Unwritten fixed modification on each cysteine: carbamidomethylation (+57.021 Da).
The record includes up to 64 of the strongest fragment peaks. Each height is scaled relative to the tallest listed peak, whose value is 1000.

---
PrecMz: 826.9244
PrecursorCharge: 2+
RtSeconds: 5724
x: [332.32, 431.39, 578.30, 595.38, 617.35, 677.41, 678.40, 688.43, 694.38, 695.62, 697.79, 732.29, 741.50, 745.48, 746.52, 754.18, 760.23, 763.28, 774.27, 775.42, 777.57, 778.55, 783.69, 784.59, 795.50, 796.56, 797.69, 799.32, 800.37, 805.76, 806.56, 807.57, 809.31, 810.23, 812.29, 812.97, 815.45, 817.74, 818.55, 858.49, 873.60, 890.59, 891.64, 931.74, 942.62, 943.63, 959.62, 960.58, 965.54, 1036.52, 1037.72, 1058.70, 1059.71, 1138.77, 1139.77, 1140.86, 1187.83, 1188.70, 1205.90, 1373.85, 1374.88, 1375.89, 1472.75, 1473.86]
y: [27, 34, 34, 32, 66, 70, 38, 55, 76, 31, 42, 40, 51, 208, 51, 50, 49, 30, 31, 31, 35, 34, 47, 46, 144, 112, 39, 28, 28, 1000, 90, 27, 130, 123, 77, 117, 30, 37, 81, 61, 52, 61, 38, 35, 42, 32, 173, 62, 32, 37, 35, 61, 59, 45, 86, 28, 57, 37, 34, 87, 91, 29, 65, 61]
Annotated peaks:
* 332.32 = y3
* 431.39 = y4
* 617.35 = y5
* 688.43 = y6
* 745.48 = y7
* 858.49 = y8
* 959.62 = y9
* 1058.70 = y10
* 1187.83 = y11
* 1373.85 = y13
* 1472.75 = y14
* 595.38 = b5
* 694.38 = b6
* 795.50 = b7
* 965.54 = b9
* 1036.52 = b10
* 942.62 = y9-NH3
* 777.57 = b7-H2O
* 890.59 = b8-H2O
* 1374.88 = b13-H2O
* 746.52 = y7 M+1
* 891.64 = b8-H2O M+1
* 943.63 = y9-NH3 M+1
* 960.58 = y9 M+1
* 1188.70 = y11 M+1
* 1375.89 = b13-H2O M+1
* 1473.86 = y14 M+1
Match: [Carbamyl]-HVGEEVTIGAWVANK
Est. probability: 0.90
Formula: C73H113N21O23
Monoisotopic mass: 1651.8318 Da
Share of listed intensity explained: 38%

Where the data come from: Sample origin: Bacillus subtilis subsp. subtilis str. 168. Sample details: strain: 168 trp+; material: cells; extract: Lys-C digest; method: LTQ Orbitrap Elite, CID. Ions fragmented via CID. Expect fragment mass errors of up to 0.5 m/z.